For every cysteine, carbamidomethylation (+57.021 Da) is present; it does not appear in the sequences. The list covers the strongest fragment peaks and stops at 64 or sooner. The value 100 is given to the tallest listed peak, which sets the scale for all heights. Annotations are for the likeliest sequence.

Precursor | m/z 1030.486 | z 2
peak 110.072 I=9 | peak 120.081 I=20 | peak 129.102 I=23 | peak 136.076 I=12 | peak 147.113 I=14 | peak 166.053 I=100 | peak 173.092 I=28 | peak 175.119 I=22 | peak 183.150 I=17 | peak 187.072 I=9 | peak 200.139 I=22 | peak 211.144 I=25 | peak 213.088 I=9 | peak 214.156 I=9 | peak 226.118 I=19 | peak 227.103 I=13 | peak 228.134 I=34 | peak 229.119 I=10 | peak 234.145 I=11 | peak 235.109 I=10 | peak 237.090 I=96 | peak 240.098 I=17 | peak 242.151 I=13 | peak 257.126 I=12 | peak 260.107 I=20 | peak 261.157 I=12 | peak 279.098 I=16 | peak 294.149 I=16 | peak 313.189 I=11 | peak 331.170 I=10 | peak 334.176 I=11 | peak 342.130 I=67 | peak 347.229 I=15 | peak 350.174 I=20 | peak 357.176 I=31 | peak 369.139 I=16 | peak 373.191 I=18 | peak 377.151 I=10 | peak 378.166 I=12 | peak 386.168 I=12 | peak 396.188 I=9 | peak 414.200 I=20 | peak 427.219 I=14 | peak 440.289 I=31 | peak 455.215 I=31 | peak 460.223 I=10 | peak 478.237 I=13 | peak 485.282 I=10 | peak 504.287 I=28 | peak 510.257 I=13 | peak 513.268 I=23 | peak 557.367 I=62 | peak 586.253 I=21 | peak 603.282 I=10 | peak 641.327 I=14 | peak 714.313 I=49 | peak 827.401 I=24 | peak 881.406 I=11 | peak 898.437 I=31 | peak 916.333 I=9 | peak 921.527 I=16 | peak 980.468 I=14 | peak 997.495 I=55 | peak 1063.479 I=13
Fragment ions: y1+ +M(ox) at 166.053, y2+ +A at 237.090, y3+ +L at 350.174, y4+ +Q at 478.237, y9+ at 1063.479, b2+ +NL at 228.134, b3+ +E at 357.176, b4+ +G at 414.200, b5+ +V at 513.268, b6+ +Q at 641.327, b9+ +QEV at 997.495, y2-CH4SO+ at 173.092, y4-H2O+ at 460.223, b4-H2O+ at 396.188, b8-NH3+ at 881.406, b9-NH3+ at 980.468, a2+ at 200.139, internal QLA at 313.189, internal PED at 342.130, internal LMQ at 373.191, internal QQE at 386.168, internal EVPE at 455.215, internal PEDLM at 586.253, internal PEDLMQ at 714.313
ID: NLEGVQQEVPEDLMQLAM(ox)
Confidence: firm, 99%
Runners-up: nothing close
PTMs: oxidation on M18
Formula: C86H142N22O32S2
Theoretical neutral mass: 2058.9602 Da
Intensity explained: 52%
Cleavages seen: 10 of 17
Cleavage: one end was not made by the enzyme

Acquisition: Species in the dataset: Spodoptera frugiperda and Trichoplusia ni. Experimental condition: strain: Sf21; material: cells; extract: tryptic peptides, high pH reversed-phase prefractionated; method: MaxQuant Andromeda peak list, HCD FTMS. The sample was digested using trypsin. Fragment m/z values are singly charged equivalents where a charge could be assigned, and as recorded otherwise.